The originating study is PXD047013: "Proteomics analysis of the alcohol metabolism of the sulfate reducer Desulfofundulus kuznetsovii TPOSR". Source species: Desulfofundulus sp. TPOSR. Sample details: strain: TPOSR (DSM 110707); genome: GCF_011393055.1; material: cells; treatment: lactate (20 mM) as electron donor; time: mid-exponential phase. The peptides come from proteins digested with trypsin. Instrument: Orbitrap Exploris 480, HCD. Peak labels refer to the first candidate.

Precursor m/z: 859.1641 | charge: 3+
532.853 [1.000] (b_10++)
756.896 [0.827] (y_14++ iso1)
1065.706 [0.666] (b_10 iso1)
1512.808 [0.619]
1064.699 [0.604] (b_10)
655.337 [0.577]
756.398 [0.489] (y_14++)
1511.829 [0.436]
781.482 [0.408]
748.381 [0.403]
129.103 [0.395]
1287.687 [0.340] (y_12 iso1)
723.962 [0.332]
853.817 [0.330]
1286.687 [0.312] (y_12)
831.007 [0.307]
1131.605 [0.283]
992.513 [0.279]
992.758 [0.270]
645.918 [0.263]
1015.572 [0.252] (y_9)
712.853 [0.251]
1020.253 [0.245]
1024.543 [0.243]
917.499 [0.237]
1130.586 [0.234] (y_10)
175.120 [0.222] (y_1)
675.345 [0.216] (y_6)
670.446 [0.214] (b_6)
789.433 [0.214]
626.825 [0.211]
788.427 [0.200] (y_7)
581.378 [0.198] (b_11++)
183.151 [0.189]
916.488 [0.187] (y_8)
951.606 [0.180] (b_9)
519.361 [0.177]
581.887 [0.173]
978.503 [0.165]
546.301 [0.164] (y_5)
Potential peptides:
1) SRIGKKPIALPQGVDVQIEGNTVR	0.99
Chemical formula: C112H195N35O34 | Theoretical neutral mass: 2574.4606 Da | Share of listed intensity explained: 47% | Bonds covered: 12 of 23 | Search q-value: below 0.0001 | Source protein: Large ribosomal subunit protein uL6 (rplF, A0A1M6G997) | Residues: 2-25